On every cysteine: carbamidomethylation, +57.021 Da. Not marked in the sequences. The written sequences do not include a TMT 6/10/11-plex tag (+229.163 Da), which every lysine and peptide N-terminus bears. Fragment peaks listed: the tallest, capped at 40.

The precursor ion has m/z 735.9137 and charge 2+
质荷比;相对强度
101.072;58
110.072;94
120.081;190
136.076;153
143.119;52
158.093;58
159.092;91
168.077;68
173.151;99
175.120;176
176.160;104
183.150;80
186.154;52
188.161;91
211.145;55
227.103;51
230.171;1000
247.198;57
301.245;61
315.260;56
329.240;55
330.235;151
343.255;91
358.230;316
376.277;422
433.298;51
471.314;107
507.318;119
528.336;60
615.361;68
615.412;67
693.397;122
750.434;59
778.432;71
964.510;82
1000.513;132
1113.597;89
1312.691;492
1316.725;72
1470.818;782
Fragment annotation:
376.28: y1
507.32: y2
693.40: y3
1000.51: y6
1113.60: y7
358.23: b1
471.31: b2
528.34: b3
615.36: b4
778.43: b5
964.51: b6
330.24: a1
750.43: a5
1470.82: parent
101.07: imm. Q
136.08: imm. Y
159.09: imm. W
230.17: tag ion
First choice: QIGSYWMK (confidence 99%)
Mods: only the fixed ones
Molecular formula: C63[13C]8H109N13[15N]2O16S
Precursor error: +1.5 ppm
Intensity explained: 64%
Protein match: EF-hand domain-containing protein (H16_B1628, Q0K0R1)
Location: 99-106
Stretches of unproven order: none

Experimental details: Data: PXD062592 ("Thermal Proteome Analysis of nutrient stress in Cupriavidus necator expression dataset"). Organism of origin: Cupriavidus necator H16. Experimental condition: strain: H16; material: cells. Proteins were proteolysed with trypsin. Source instrument: Q Exactive. Where isotope peaks gave a fragment's charge, it was converted to its singly charged m/z.